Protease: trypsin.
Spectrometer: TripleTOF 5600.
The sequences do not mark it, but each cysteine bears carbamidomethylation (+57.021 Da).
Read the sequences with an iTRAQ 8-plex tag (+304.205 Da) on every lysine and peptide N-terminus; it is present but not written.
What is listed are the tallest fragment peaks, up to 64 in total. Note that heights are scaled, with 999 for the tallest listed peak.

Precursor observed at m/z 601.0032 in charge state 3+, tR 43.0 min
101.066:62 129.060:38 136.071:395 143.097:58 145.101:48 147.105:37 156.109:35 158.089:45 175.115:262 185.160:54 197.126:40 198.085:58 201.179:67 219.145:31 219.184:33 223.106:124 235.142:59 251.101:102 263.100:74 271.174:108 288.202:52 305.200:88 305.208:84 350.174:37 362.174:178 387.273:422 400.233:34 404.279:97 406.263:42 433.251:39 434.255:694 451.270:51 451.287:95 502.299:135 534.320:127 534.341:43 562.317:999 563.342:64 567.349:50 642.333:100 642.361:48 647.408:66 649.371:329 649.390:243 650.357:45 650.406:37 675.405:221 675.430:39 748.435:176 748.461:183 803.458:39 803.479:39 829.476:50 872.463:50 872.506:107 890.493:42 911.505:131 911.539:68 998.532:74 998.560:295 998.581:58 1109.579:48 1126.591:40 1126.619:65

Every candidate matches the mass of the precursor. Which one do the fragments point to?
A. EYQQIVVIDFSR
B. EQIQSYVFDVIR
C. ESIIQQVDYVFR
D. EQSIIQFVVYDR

B, which is EQIQSYVFDVIR. A count of matched b and y ions gives 1 for A, 13 for B, 2 for C and 2 for D.

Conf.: 99%
Interpreted peaks:
y1-NH3	158.089
SY internal	251.101
y2-NH3	271.174
y2	288.202
SYV internal	350.174
VFD internal	362.174
y3	387.273
a1	406.263
b1	434.255
y4	502.299
a2	534.320
b2	562.317
a3	647.408
y5	649.371
b3	675.405
y6	748.435
b4	803.458
b5-H2O	872.463
b5	890.493
y7	911.505
y8	998.532
y9-NH3	1109.579
y9	1126.591